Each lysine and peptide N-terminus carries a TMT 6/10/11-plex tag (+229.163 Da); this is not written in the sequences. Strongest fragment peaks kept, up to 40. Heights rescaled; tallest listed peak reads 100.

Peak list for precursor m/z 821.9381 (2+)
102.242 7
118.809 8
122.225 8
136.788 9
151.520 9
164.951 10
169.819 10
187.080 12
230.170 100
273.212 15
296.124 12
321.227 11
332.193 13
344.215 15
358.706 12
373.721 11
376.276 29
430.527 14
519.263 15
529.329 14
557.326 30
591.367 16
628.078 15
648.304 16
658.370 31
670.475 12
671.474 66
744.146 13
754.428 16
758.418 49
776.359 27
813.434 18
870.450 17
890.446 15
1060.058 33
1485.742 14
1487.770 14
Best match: DSSEQIYSQK
Confidence in the match: confident
Next best: none close
Mods: only the fixed ones
Monoisotopic mass: 1641.8616 Da
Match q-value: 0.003
Protein: BTB domain and CNC homolog 1 (BACH1, A0A8C0RLH0)
Residues: 426-435
Residues whose order the peaks leave open: D1-S3, S8-Q9
Assigned peaks:
230.170  tag ion
376.276  y1
519.263  b3
591.367  y3
648.304  b4
754.428  y4
776.359  b5
813.434  precursor-NH3++

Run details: The sample is from Canis lupus familiaris. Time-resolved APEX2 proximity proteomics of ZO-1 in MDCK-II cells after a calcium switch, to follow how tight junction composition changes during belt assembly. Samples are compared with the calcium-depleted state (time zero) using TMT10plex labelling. Sample details: strain: MDCK-II. Digest: trypsin. The mass spectrometer used for acquisition was Orbitrap Fusion Lumos.